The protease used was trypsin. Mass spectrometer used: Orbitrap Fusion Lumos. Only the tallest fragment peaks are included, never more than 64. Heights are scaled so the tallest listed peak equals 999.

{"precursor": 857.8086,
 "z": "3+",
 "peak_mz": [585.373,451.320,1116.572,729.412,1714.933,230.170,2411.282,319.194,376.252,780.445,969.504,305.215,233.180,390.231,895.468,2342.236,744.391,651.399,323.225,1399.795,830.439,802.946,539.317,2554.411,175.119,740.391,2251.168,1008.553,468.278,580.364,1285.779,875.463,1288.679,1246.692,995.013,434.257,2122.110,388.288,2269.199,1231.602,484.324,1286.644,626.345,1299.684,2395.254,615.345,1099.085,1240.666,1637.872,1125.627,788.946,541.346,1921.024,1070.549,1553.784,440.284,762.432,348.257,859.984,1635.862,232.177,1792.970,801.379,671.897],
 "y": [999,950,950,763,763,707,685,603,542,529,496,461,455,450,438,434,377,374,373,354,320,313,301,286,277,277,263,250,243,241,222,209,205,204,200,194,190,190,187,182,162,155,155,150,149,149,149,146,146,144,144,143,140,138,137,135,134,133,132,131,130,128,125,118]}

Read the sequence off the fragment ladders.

The precursor at m/z 857.8086 with charge 3+ has a neutral mass of 2570.404 Da.

y ladder from the C-terminus, baseline water + proton = 19.018:
y1 451.320: +432.302 = K(+304.21)
y2 580.364: +129.044 = E
y3 651.399: +71.035 = A
y4 780.445: +129.046 = E
y5 895.468: +115.023 = D
y6 1008.553: +113.085 = L/I
y8 1286.644: +278.091 = tentatively D + Y, or F + M, or M + M(+15.99), order unknown
From the last y ion to the intact peptide (MH+): 1284.77 = an unassigned stretch

b series, read from the N-terminus, beginning at a proton (1.007):
b1 376.252: +375.245 = A with the terminal +304.21
b2 539.317: +163.065 = Y
b3 626.345: +87.028 = S
b4 740.391: +114.046 = N
b6 1285.779: +545.388 = tentatively K(+304.21) + L/I, order unknown
b ion 1921.024: +635.245 = an unassigned stretch
From the last b ion to the whole peptide (MH+ - H2O): 632.38 = an unassigned stretch

That gives (+304.21)-AYSN[gap 545.388][gap 278.091]LDEAEK(+304.21); these steps do not settle the rest. Read L as L or I.

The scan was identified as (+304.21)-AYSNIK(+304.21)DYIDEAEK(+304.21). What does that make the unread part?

- IK(+304.21): calculated 545.386, observed 545.388
- DY: calculated 278.090, observed 278.091
Peptide mass: 2570.405 Da (calculated).

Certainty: secure, 99%
Peak annotations: 305.22 = intact tag, 348.26 = a1, 376.25 = b1, 451.32 = y1, 539.32 = b2, 580.36 = y2, 626.35 = b3, 651.40 = y3, 740.39 = b4, 762.43 = y4-H2O, 780.45 = y4, 859.98 = y9 2+, 895.47 = y5, 1008.55 = y6, 1285.78 = b6, 1286.64 = y8, 1921.02 = b11